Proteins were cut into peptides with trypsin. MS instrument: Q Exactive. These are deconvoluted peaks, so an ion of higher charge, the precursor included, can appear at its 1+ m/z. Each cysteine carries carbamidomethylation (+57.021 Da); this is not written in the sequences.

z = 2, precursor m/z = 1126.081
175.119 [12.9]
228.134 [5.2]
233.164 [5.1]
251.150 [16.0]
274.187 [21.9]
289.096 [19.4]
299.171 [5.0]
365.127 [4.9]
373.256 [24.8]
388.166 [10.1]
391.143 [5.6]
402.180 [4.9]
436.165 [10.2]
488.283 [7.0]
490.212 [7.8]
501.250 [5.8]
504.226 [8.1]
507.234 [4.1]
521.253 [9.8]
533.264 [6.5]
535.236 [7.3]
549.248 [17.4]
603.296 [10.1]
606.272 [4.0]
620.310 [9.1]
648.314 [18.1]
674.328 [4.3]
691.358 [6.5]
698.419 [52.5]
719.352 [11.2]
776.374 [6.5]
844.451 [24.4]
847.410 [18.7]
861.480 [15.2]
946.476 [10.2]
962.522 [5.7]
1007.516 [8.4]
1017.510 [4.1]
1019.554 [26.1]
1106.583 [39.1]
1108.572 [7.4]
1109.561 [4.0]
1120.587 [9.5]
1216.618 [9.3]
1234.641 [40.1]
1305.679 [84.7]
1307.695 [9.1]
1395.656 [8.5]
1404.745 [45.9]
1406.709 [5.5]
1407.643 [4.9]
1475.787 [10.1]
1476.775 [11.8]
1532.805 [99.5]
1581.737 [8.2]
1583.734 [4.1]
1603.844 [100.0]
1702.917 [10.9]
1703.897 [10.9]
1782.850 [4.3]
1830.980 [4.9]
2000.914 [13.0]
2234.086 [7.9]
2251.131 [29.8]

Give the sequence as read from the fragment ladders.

The precursor, m/z 1126.081 with charge state 2+, has neutral mass 2250.147 Da.

y series | from C-terminus | start H2O + H+ (19.018):
y1 175.119: +156.101 = R
y2 274.187: +99.068 = V
y3 373.256: +99.069 = V
y4 488.283: +115.027 = D
y6 698.419: +210.136 = a mass that would fit L/I + P
y7 861.480: +163.061 = Y
y8 962.522: +101.042 = T
y9 1019.554: +57.032 = G
y10 1106.583: +87.029 = S
y11 1234.641: +128.058 = Q
y12 1305.679: +71.038 = A
y13 1404.745: +99.066 = V
y14 1475.787: +71.042 = A
y15 1532.805: +57.018 = G
y16 1603.844: +71.039 = A
y17 1702.917: +99.073 = V
y(n) 1830.980: +128.063 = a mass that would fit Q, or A + G
MH+ exceeds the last y ion by 420.17, corresponding to an unassigned stretch

b series, read from the N-terminus, beginning at a proton (1.007):
b(n) 549.248: +548.241 = an unassigned stretch
b(n) 648.314: +99.066 = V
b(n) 719.352: +71.038 = A
b(n) 776.374: +57.022 = G
b(n) 847.410: +71.036 = A
b(n) 946.476: +99.066 = V
b(n) 1017.510: +71.034 = A

So far the sequence reads {420.17}{128.063}VAGAVAQSGTY{210.136}DVVR, with masses in place of the unread parts.

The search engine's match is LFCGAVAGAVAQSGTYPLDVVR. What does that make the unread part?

LFC(cam) weighs 420.183, for the gap of 420.17.
GA weighs 128.059, for the gap of 128.063.
PL weighs 210.137, for the gap of 210.136.
The whole peptide comes to 2250.147 Da, against 2250.147 measured.

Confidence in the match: firm, 99%
Fragment annotation: y1 at 175.119 | internal-GAV at 228.134 | a2 at 233.164 | y2 at 274.187 | internal-CGA at 289.096 | internal-VAQ at 299.171 | internal-FCG at 365.127 | y3 at 373.256 | internal-CGAV at 388.166 | internal-FCGA at 436.165 | y4 at 488.283 | a5 at 521.253 | b5 at 549.248 | b6 at 648.314 | a7 at 691.358 | y6 at 698.419 | b7 at 719.352 | b8 at 776.374 | y7-NH3 at 844.451 | b9 at 847.410 | y7 at 861.480 | b10 at 946.476 | y8 at 962.522 | b11 at 1017.510 | y9 at 1019.554 | y10 at 1106.583 | y11-H2O at 1216.618 | y11 at 1234.641 | y12 at 1305.679 | y13 at 1404.745 | y14 at 1475.787 | y15 at 1532.805 | y16 at 1603.844 | y17 at 1702.917 | y19 at 1830.980